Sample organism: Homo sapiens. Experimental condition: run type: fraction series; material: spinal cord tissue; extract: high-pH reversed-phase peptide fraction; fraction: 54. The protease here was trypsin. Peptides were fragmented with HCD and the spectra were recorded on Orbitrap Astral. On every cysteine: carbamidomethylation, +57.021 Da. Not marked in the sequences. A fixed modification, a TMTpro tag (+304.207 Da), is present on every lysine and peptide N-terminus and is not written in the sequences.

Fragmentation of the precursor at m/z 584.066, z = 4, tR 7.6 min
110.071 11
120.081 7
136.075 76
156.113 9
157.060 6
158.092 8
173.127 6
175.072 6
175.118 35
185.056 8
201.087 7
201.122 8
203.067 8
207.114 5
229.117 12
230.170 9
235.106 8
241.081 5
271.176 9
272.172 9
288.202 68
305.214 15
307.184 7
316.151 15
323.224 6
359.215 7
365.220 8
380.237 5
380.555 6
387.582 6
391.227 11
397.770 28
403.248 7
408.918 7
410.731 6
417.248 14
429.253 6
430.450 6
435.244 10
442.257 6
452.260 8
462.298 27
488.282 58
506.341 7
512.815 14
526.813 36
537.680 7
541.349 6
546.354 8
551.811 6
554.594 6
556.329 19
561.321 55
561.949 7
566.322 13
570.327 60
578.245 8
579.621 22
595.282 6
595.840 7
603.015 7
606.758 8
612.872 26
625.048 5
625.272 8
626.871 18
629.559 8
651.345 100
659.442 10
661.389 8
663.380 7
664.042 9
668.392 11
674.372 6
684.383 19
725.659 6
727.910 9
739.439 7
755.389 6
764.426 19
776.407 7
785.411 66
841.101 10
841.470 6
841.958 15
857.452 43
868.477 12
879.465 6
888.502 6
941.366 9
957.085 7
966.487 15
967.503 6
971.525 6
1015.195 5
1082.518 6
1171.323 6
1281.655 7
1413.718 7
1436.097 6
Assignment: GKEESLDSDLYAELR
Certainty: 99%
Mods: only the fixed ones
Intensity explained: 59%
Species: Homo sapiens
Observed mass: 2332.235 Da
Ion assignments: 136.08 = immonium Y, 158.09 = y_1-17, 173.13 = int. SL-28, 175.07 = int. DS-28, 175.12 = y_1, 185.06 = int. DS-18, 201.09 = int. AE, 201.12 = int. SL, 203.07 = int. DS, 207.11 = int. YA-28, 229.12 = int. LD, 235.11 = int. YA, 271.18 = y_2-17, 288.20 = y_2, 305.21 = cleaved tag, 316.15 = int. SLD, 397.77 = b_2^2, 417.25 = y_3, 462.30 = b_3^2, 488.28 = y_4, 526.81 = b_4^2, 561.32 = b_5-18^2, 570.33 = b_5^2, 626.87 = b_6^2, 651.35 = y_5, 684.38 = b_7^2, 727.91 = b_8^2, 764.43 = y_6, 776.41 = b_9-18^2, 785.41 = b_9^2, 841.96 = b_10^2, 879.47 = y_7, 966.49 = y_8